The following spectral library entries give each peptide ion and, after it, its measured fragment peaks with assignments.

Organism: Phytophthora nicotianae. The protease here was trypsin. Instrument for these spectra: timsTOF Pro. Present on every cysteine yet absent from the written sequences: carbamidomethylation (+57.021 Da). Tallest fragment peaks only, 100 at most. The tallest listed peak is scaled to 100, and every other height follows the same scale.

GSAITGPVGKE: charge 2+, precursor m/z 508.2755
234.142 2
254.116 3
301.184 3
317.146 4
327.202 3
329.180 5 b4
333.176 10 y3
338.526 1
355.204 4
356.201 1
375.147 2
377.163 5
378.682 4
384.228 2
397.249 2
398.729 3
402.376 2
410.289 3
424.214 2
425.746 3 b10-H2O^2
429.665 5
430.232 11 b5
432.247 5 y4
439.268 2
444.698 5
446.724 2
447.648 2
456.197 3
468.748 2
469.224 8
473.289 3
476.793 3
478.255 2
482.238 6
486.252 2
490.240 1
492.233 4
497.287 1
499.272 6 precursor-H2O^2
513.243 2
517.315 2
529.304 19 y5
533.305 1
540.317 5
540.453 2
545.305 3
569.276 2
570.308 4
585.353 3
586.322 69 y6
602.363 3
613.345 3
614.338 5
616.369 2
617.251 1
630.282 5
638.305 3
639.270 1
646.366 2
652.353 4
655.068 2
655.242 2
669.295 3
669.405 3
675.362 2
687.369 100 y7
689.376 3
693.320 4
701.399 3
702.332 3
703.334 7
714.392 6
717.368 4
729.228 2
733.371 3
741.400 1
750.389 3
753.331 4
759.354 2
766.366 2
772.445 2
782.448 3 y8-H2O
789.509 6
794.406 4
798.360 4
800.456 51 y8
801.341 3
807.387 4
815.468 5
818.444 2
845.435 3
851.391 1
867.427 4
868.366 4
871.493 16 y9
873.404 2
899.352 7
905.538 2
978.410 7
999.492 10
Conf.: 99%